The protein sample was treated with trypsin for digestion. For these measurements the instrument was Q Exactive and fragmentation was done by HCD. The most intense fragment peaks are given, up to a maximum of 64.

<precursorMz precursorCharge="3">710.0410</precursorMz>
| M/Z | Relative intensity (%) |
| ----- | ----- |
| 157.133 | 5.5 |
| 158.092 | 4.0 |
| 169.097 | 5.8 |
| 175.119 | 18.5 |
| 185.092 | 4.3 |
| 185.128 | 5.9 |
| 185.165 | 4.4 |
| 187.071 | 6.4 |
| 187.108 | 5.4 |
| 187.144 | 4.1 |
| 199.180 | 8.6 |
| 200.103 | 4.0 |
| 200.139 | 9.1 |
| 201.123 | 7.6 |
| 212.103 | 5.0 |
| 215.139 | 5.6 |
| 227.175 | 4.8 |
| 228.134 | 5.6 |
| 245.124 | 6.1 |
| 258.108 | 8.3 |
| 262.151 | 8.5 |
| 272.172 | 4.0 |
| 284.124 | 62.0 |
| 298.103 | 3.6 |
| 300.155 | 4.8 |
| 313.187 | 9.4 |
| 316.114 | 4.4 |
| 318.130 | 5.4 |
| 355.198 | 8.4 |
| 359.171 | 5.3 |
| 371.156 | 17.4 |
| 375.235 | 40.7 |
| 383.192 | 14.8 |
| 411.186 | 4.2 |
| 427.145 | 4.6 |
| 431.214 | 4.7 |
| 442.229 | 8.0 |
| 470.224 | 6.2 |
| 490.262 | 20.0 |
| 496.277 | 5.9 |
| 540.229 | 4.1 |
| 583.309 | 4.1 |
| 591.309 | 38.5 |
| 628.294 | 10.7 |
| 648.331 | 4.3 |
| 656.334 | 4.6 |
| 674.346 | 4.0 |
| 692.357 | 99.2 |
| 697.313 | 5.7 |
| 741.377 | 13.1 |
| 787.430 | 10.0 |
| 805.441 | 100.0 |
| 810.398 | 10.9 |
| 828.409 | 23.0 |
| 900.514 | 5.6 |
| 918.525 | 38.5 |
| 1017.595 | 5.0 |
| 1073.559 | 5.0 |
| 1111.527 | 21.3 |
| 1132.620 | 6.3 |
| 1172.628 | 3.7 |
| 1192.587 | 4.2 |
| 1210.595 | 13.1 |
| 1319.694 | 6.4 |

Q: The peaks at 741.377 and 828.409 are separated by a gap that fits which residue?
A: The spacing comes out at 87.032. That corresponds to serine (S), residue mass 87.032.

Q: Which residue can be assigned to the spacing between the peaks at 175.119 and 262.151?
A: The spacing comes out at 87.032. That corresponds to serine (S), residue mass 87.032.

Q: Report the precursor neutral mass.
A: First m/z − 1.00728, then × 3: 2127.101 Da.

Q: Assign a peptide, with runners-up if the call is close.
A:
  LAQEGELSPADVILTTDISR (almost certain, 99%)

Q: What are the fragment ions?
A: a2 = 157.133, y1-NH3 = 158.092, internal-PA = 169.097, y1 = 175.119, internal-SP = 185.092, b2 = 185.128, internal-EG = 187.071, internal-LT-CO = 187.144, internal-IL-CO = 199.180, internal-AQ = 200.103, internal-LS = 201.123, internal-LT = 215.139, internal-IL = 227.175, y2-NH3 = 245.124, internal-QE = 258.108, y2 = 262.151, internal-PAD = 284.124, internal-EGE-H2O = 298.103, internal-GEL = 300.155, b3 = 313.187, internal-EGE = 316.114, internal-TTD = 318.130, internal-SPAD = 371.156, y3 = 375.235, internal-PADV = 383.192, internal-LTTD = 431.214, b4 = 442.229, y4 = 490.262, internal-PADVI = 496.277, y5 = 591.309, b6 = 628.294, y6-H2O = 674.346, y6 = 692.357, b7 = 741.377, y7-H2O = 787.430, y7 = 805.441, b8-H2O = 810.398, b8 = 828.409, y8-H2O = 900.514, y8 = 918.525, y9 = 1017.595, b11 = 1111.527, y10 = 1132.620, b12-H2O = 1192.587, b12 = 1210.595

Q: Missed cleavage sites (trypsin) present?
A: No missed cleavages.